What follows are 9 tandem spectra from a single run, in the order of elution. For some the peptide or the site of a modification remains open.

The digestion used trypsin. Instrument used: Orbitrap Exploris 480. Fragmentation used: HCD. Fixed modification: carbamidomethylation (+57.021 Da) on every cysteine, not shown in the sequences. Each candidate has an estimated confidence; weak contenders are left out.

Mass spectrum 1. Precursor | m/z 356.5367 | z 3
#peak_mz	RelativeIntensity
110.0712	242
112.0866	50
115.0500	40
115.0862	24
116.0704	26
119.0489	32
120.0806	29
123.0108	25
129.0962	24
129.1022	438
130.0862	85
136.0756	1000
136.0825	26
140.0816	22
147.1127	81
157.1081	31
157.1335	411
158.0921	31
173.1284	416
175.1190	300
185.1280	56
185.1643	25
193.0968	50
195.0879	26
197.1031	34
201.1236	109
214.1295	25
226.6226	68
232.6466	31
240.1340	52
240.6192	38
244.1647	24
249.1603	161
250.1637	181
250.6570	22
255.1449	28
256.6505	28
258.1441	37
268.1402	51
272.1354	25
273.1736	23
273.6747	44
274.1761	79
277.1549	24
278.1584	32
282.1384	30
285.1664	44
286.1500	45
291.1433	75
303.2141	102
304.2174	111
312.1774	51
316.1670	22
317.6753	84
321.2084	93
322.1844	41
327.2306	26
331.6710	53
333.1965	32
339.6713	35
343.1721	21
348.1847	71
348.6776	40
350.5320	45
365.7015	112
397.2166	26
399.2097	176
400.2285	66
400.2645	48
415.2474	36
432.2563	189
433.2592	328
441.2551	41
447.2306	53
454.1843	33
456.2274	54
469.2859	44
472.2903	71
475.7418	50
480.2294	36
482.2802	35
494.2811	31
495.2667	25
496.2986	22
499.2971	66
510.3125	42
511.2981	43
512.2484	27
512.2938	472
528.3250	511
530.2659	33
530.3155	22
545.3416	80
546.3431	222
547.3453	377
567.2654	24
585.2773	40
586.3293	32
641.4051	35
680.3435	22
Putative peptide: REGHTVIQK, 0.70
Measured neutral mass: 1066.588 Da
Annotated peaks: [(129.1022, "y1-18"), (110.0712, "imm. H"), (130.0862, "y1-17"), (147.1127, "y1"), (291.1433, "b5(2+)"), (331.6710, "b6-18(2+)"), (268.1402, "b2-18"), (112.0866, "imm. R-17"), (350.5320, "precursor-18(3+)"), (286.1500, "b2"), (240.6192, "b4(2+)"), (258.1441, "y2-17"), (480.2294, "b4"), (282.1384, "b5-18(2+)"), (397.2166, "b7(2+)"), (244.1647, "y4(2+)"), (680.3435, "b6"), (343.1721, "b3")]

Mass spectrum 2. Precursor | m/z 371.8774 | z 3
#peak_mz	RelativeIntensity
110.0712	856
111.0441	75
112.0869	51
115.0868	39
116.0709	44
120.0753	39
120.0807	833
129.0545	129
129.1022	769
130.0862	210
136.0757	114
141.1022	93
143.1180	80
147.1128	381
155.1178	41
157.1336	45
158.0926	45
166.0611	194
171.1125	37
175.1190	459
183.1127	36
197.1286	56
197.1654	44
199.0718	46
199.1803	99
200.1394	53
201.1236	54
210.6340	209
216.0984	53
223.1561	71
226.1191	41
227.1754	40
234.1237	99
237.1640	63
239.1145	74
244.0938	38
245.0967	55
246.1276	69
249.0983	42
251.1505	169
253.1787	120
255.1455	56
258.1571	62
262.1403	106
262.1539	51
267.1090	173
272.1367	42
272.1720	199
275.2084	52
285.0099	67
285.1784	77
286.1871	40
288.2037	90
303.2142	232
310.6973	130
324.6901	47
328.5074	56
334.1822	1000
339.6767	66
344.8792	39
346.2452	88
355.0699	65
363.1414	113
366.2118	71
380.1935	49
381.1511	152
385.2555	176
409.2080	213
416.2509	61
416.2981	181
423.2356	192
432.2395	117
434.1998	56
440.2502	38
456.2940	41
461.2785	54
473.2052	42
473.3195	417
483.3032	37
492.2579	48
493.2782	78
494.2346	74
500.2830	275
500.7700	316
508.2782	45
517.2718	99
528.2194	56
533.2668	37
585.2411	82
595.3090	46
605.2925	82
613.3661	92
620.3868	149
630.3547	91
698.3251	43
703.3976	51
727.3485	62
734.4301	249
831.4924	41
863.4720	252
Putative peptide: IHENFGLKR, 0.99
PTMs: none; Precursor error: +1.2 ppm; Bonds covered: 8 of 8; Measured neutral mass: 1112.610 Da
Annotated peaks: [(334.1822, "y8(3+)"), (110.0712, "imm. H"), (120.0807, "imm. F"), (175.1190, "y1"), (473.3195, "y4"), (500.7700, "y8(2+)"), (863.4720, "y7"), (734.4301, "y6"), (303.2142, "y2"), (423.2356, "y7-18(2+)"), (416.2981, "y3"), (251.1505, "b2"), (381.1511, "HEN internal"), (620.3868, "y5"), (310.6973, "y5(2+)"), (432.2395, "y7(2+)"), (363.1414, "HEN-18 internal"), (494.2346, "b4"), (223.1561, "a2"), (237.1640, "y4(2+)"), (528.2194, "HENF internal"), (200.1394, "y3-17(2+)"), (112.0869, "imm. R-17"), (380.1935, "b3"), (492.2579, "y8-17(2+)"), (158.0926, "y1-17"), (698.3251, "b6"), (456.2940, "y4-17"), (286.1871, "y2-17")]

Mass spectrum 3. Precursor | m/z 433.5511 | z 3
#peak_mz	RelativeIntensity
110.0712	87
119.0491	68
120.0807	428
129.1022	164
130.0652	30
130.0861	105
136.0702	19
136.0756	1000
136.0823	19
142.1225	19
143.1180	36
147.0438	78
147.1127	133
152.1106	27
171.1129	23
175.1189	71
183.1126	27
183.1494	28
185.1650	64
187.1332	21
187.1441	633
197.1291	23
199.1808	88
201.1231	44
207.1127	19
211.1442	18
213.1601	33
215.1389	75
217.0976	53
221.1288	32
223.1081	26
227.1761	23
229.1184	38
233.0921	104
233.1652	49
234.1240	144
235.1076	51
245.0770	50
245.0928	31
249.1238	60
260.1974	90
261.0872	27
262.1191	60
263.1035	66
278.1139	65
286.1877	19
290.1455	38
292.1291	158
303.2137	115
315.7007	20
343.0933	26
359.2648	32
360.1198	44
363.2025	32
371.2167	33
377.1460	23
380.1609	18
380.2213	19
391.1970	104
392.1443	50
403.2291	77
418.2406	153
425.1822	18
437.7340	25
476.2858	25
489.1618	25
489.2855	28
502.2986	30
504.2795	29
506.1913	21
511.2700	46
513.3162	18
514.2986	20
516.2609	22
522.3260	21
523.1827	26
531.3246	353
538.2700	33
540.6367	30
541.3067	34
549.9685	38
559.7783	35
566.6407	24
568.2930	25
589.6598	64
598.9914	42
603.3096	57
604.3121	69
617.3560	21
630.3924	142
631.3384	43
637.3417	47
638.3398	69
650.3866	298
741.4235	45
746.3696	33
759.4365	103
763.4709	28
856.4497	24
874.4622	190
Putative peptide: unidentified
Measured neutral mass: 1297.631 Da

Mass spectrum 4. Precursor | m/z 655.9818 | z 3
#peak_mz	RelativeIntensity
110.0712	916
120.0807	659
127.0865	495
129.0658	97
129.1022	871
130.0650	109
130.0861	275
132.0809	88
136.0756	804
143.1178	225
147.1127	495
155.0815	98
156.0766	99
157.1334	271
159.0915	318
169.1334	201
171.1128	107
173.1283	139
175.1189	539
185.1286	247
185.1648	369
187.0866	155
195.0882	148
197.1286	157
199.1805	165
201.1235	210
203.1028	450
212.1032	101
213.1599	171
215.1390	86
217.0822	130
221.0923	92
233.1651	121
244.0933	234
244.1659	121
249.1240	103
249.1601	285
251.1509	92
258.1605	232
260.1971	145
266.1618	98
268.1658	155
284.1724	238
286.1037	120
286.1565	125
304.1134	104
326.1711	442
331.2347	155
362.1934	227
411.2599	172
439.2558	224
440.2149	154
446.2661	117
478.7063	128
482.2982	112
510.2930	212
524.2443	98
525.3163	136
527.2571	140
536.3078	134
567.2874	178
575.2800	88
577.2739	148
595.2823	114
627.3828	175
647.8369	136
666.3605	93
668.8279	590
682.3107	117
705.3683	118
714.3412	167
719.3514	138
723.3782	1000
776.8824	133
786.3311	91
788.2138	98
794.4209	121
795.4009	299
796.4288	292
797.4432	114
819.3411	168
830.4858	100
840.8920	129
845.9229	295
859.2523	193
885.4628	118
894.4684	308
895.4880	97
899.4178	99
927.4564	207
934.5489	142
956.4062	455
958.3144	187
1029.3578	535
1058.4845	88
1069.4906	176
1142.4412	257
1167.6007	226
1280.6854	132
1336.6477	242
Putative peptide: VWDQTPGLIHEDEAAER, 0.99
PTMs: none; Precursor error: +0.4 ppm; Bonds covered: 8 of 16; Measured neutral mass: 1964.924 Da
Annotated peaks: [(110.0712, "imm. H"), (668.8279, "y12(2+)"), (175.1189, "y1"), (956.4062, "y8"), (159.0915, "imm. W"), (1336.6477, "y12"), (258.1605, "a2"), (1069.4906, "y9"), (819.3411, "y7"), (719.3514, "y13(2+)"), (840.8920, "y15(2+)"), (478.7063, "y8(2+)"), (286.1565, "b2"), (575.2800, "y5")]

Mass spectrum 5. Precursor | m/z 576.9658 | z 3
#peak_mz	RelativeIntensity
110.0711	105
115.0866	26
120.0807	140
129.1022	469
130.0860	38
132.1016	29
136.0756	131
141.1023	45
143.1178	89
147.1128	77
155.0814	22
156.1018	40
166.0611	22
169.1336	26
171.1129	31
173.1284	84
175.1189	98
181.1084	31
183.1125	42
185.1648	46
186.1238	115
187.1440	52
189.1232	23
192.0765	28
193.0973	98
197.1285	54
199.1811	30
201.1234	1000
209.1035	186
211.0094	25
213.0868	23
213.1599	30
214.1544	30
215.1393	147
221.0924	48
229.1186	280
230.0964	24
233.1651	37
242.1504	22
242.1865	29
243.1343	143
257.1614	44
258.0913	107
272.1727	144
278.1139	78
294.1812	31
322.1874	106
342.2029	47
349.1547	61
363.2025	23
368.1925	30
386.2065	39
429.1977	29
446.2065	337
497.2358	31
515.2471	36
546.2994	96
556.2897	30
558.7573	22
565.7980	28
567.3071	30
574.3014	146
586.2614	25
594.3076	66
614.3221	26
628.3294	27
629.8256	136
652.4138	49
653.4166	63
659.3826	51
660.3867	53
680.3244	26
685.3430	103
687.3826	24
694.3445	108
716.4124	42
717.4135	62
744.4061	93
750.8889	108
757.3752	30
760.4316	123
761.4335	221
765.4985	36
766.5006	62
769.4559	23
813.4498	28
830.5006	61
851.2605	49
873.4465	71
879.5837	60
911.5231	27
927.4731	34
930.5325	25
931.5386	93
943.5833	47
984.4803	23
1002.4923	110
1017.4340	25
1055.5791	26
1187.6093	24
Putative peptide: DILEAGKEEGIKPCGL, 0.99
PTMs: only the fixed ones; Precursor error: -0.5 ppm; Bonds covered: 14 of 15; Measured neutral mass: 1727.876 Da
Annotated peaks: [(201.1234, "a2"), (446.2065, "y4"), (229.1186, "b2"), (574.3014, "y5"), (629.8256, "y12(2+)"), (1002.4923, "y9"), (694.3445, "y13(2+)"), (750.8889, "y14(2+)"), (685.3430, "y13-18(2+)"), (744.4061, "y7"), (873.4465, "y8"), (594.3076, "y11(2+)"), (349.1547, "y3"), (342.2029, "b3"), (257.1614, "AGK internal"), (171.1129, "y2-18"), (429.1977, "EEGI internal"), (132.1016, "y1"), (565.7980, "y10(2+)"), (1187.6093, "y11"), (687.3826, "y6"), (189.1232, "y2"), (984.4803, "y9-18")]

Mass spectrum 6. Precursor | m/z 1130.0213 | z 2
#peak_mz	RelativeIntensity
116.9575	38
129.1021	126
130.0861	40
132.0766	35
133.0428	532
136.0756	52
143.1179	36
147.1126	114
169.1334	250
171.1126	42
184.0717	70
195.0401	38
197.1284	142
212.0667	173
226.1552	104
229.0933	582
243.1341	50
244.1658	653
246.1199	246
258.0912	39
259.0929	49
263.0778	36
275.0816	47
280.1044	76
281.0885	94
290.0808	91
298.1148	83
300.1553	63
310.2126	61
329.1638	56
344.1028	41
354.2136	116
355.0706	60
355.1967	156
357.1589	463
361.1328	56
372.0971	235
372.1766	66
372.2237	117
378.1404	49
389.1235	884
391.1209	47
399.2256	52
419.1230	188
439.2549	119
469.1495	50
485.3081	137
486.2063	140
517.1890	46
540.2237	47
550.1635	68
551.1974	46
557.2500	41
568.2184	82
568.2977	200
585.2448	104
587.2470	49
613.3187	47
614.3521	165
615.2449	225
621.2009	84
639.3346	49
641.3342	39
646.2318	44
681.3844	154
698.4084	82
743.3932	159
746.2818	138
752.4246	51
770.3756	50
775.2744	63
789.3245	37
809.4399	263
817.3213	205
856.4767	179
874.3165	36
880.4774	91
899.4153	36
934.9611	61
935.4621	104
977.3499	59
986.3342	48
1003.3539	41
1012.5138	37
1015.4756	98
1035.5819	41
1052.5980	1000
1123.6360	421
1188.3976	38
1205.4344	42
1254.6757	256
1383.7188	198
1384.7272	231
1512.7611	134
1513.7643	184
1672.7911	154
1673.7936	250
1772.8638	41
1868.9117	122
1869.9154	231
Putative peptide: NNCPVCEEMAPVLEELQPK at M+2, 0.99
PTMs: only the fixed ones; Bonds covered: 15 of 18; Measured neutral mass: 2258.028 Da (M+2 peak)
Annotated peaks: [(1052.5980, "y9"), (389.1235, "b3"), (244.1658, "y2"), (229.0933, "b2"), (133.0428, "imm. C(cam)"), (357.1589, "CPV internal"), (1123.6360, "y10"), (1254.6757, "y11"), (169.1334, "PV-28 internal"), (1673.7936, "y14 isotope"), (372.0971, "b3-17"), (1384.7272, "y12 isotope"), (1869.9154, "y16 isotope"), (615.2449, "PVCEE internal"), (568.2977, "PVLEE internal"), (1383.7188, "y12"), (419.1230, "CEE internal"), (1513.7643, "y13 isotope"), (856.4767, "y7"), (212.0667, "b2-17"), (614.3521, "y5"), (743.3932, "y6"), (355.1967, "y3-17"), (1672.7911, "y14"), (681.3844, "PVLEEL internal"), (197.1284, "PV internal"), (746.2818, "PVCEEM internal"), (485.3081, "y4"), (1512.7611, "y13"), (129.1021, "y1-18"), (1868.9117, "y16"), (439.2549, "PVLE internal"), (372.2237, "y3"), (354.2136, "y3-18"), (147.1126, "y1"), (935.4621, "y16(2+) isotope"), (226.1552, "y2-18"), (585.2448, "b5"), (290.0808, "CE internal"), (568.2184, "b5-17"), (550.1635, "CEEM internal"), (372.1766, "LEE internal"), (310.2126, "PVL internal"), (934.9611, "y16(2+)"), (361.1328, "a3"), (469.1495, "b4-17"), (243.1341, "LE internal"), (259.0929, "EE internal"), (986.3342, "b8-17"), (275.0816, "NC internal"), (517.1890, "CPVC internal"), (1205.4344, "b10"), (557.2500, "a5"), (1003.3539, "b8"), (130.0861, "y1-17"), (258.0912, "CP internal"), (874.3165, "b7")]

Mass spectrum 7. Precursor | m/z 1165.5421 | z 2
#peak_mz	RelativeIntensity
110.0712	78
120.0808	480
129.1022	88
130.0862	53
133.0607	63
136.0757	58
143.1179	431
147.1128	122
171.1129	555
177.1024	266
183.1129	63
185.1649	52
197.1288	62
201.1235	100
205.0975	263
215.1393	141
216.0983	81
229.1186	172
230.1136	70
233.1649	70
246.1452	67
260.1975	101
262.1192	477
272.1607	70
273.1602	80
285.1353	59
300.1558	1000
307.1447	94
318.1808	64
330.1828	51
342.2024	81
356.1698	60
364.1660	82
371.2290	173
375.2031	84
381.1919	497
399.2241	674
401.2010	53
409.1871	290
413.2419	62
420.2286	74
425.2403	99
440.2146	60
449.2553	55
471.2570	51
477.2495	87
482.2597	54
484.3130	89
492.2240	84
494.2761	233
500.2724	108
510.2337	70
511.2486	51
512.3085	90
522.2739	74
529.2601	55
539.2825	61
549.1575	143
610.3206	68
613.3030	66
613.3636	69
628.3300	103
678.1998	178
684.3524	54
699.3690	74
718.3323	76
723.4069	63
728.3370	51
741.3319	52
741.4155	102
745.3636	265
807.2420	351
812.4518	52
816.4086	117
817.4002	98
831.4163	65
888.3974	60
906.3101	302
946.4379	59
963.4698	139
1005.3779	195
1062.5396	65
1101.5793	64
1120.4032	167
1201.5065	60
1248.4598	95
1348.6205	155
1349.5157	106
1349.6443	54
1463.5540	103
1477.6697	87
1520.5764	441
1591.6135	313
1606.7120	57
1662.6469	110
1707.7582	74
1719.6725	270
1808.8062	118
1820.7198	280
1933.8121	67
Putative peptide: GFGFITTEEGNDVFAHFSQIN, 0.99
PTMs: none; Precursor error: +1.9 ppm; Bonds covered: 14 of 20; Measured neutral mass: 2329.070 Da
Annotated peaks: [(381.1919, "a4"), (120.0808, "imm. F"), (262.1192, "b3"), (409.1871, "b4"), (177.1024, "a2"), (745.3636, "y6"), (205.0975, "b2"), (494.2761, "a5"), (229.1186, "y2-17"), (1348.6205, "y12"), (963.4698, "y8"), (1808.8062, "y16"), (816.4086, "y7"), (1477.6697, "y13"), (110.0712, "imm. H"), (522.2739, "b5"), (1707.7582, "y15"), (246.1452, "y2"), (1062.5396, "y9"), (318.1808, "GFI internal"), (133.0607, "y1"), (356.1698, "FAH internal"), (946.4379, "y8-17"), (1606.7120, "y14"), (728.3370, "y6-17")]

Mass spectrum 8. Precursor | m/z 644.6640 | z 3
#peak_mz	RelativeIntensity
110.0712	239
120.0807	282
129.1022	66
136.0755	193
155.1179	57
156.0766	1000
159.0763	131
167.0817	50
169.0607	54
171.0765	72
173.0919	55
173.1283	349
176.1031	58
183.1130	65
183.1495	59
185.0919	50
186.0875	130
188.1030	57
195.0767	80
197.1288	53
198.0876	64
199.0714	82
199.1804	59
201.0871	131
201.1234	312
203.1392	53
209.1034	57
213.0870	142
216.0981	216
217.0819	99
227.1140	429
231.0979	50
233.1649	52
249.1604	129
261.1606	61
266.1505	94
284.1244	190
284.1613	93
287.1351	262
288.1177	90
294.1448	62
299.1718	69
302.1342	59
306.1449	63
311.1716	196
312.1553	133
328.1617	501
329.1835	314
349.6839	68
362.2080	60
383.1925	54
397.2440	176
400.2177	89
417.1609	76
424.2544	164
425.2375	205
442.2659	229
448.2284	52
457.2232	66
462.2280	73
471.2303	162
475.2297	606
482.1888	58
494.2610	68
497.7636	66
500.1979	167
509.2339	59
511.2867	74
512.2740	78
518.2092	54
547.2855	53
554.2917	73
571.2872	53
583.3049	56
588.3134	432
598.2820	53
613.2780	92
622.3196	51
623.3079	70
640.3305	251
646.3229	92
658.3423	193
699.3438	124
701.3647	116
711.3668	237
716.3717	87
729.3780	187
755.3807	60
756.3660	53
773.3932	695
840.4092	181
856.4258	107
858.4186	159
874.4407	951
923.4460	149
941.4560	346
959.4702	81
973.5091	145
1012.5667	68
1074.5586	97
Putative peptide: QSIISEAETVTGQLFTAH, 0.99
PTMs: none; Precursor error: +3.4 ppm; Bonds covered: 15 of 17; Measured neutral mass: 1930.970 Da
Annotated peaks: [(156.0766, "y1"), (874.4407, "y8"), (773.3932, "y7"), (475.2297, "y4"), (328.1617, "y3"), (588.3134, "y5"), (227.1140, "y2"), (173.1283, "SI-28 internal"), (941.4560, "b9-18"), (329.1835, "b3"), (201.1234, "SI internal"), (120.0807, "imm. F"), (287.1351, "TGQ internal"), (640.3305, "b6-18"), (110.0712, "imm. H"), (711.3668, "b7-18"), (442.2659, "b4"), (216.0981, "b2"), (425.2375, "b4-17"), (311.1716, "b3-18"), (658.3423, "b6"), (284.1244, "AET-18 internal"), (729.3780, "b7"), (840.4092, "b8-18"), (424.2544, "b4-18"), (858.4186, "b8"), (973.5091, "y9"), (213.0870, "ET-18 internal"), (312.1553, "b3-17"), (201.0871, "EA internal"), (159.0763, "TG internal"), (186.0875, "GQ internal"), (699.3438, "y6-17"), (856.4258, "y8-18"), (217.0819, "SE internal"), (1074.5586, "y10"), (288.1177, "SEA internal"), (400.2177, "TGQL internal"), (716.3717, "y6"), (199.0714, "b2-17"), (959.4702, "b9"), (512.2740, "b5-17"), (417.1609, "SEAE internal"), (511.2867, "b5-18"), (299.1718, "GQL internal"), (349.6839, "y6-18(2+)"), (457.2232, "y4-18"), (183.1130, "SI-18 internal"), (198.0876, "b2-18"), (261.1606, "LF internal"), (362.2080, "LFT internal"), (755.3807, "y7-18"), (302.1342, "AET internal"), (209.1034, "y2-18"), (188.1030, "a2"), (173.0919, "TA internal"), (756.3660, "y7-17"), (233.1649, "LF-28 internal"), (231.0979, "ET internal")]

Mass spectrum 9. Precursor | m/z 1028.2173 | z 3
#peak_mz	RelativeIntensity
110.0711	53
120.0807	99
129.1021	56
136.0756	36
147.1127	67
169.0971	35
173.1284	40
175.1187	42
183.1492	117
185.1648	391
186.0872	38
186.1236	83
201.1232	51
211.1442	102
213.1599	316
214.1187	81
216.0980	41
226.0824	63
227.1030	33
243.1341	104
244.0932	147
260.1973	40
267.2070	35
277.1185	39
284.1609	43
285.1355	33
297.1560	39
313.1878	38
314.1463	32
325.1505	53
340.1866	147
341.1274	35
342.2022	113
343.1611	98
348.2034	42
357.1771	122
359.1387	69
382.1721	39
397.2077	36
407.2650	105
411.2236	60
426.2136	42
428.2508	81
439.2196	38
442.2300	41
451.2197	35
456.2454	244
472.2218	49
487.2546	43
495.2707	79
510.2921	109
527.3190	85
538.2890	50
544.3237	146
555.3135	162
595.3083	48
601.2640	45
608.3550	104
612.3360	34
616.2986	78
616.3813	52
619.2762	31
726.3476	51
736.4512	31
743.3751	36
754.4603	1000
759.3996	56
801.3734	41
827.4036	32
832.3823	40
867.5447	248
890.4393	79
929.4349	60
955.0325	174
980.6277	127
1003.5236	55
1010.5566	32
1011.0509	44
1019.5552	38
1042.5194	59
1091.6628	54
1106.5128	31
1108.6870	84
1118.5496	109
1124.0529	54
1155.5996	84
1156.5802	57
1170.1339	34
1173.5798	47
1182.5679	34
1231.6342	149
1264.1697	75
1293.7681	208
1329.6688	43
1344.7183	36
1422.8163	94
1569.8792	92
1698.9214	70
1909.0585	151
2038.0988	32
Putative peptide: VLENVGMTSIEPIEFEGQQIIPLHFLK at M+1, 0.99
PTMs: none; Bonds covered: 20 of 26; Measured neutral mass: 3081.630 Da (M+1 peak)
Annotated peaks: [(754.4603, "y6"), (185.1648, "a2"), (213.1599, "b2"), (867.5447, "y7"), (456.2454, "b4"), (1293.7681, "y11"), (955.0325, "y16(2+)"), (555.3135, "b5"), (1909.0585, "y16"), (340.1866, "IEP internal"), (244.0932, "EN internal"), (544.3237, "y4"), (980.6277, "y8"), (357.1771, "LEN internal"), (183.1492, "PI-28 internal"), (342.2022, "b3"), (407.2650, "y3"), (243.1341, "LE internal"), (608.3550, "PLHFL internal"), (211.1442, "PI internal"), (120.0807, "imm. F"), (343.1611, "ENV internal"), (1422.8163, "y12"), (1569.8792, "y13"), (527.3190, "a5"), (1108.6870, "y9"), (186.1236, "NV-28 internal"), (214.1187, "NV internal"), (428.2508, "a4"), (495.2707, "PLHF internal"), (616.2986, "PIEFE internal"), (1264.1697, "y22(2+)"), (1698.9214, "y14"), (147.1127, "y1"), (226.0824, "EN-18 internal"), (129.1021, "y1-18"), (1091.6628, "y9-17"), (110.0711, "imm. H"), (325.1505, "ENV-18 internal"), (201.1232, "SI internal"), (726.3476, "b7-17"), (538.2890, "b5-17"), (595.3083, "b6-17"), (1173.5798, "b11"), (1011.0509, "y17-18(2+) isotope"), (1329.6688, "b24-17(2+)"), (487.2546, "PIEF internal"), (348.2034, "PLH internal"), (216.0980, "EN-28 internal"), (173.1284, "SI-28 internal"), (260.1973, "y2"), (277.1185, "EF internal"), (186.0872, "GQ internal"), (1019.5552, "y17(2+)"), (439.2196, "b4-17"), (743.3751, "b7"), (1170.1339, "y20(2+)"), (612.3360, "b6"), (285.1355, "HF internal"), (227.1030, "EP internal"), (1010.5566, "y17-18(2+)"), (827.4036, "b8-17"), (314.1463, "GQQ internal"), (2038.0988, "y17")]